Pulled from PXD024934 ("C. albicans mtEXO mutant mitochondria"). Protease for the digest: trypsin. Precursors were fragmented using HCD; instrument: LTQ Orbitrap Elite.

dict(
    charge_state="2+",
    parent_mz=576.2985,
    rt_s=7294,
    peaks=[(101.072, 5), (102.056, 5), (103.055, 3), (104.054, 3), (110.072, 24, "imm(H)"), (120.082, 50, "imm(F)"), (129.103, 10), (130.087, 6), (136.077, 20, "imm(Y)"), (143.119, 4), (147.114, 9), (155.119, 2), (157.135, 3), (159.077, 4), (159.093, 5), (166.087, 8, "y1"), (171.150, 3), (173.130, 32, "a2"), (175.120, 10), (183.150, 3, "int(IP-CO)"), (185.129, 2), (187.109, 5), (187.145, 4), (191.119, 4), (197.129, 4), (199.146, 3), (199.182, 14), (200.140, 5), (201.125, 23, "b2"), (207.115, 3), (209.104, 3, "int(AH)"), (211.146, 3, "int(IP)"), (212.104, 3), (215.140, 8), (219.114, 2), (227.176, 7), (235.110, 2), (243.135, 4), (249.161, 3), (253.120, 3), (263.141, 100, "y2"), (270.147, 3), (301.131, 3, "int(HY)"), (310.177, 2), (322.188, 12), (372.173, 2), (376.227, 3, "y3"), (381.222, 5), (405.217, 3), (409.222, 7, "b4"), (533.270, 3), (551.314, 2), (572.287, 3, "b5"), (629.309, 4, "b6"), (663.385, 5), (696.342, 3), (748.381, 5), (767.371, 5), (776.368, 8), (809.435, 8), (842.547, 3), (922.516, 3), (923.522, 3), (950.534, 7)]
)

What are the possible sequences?
TVAHYGFIPF [0.99]

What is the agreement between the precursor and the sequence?
Referenced to the computed m/z of 576.2978, the error is +1.1 ppm.

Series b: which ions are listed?
b2, b4, b5 and b6.

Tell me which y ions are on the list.
y1, y2 and y3.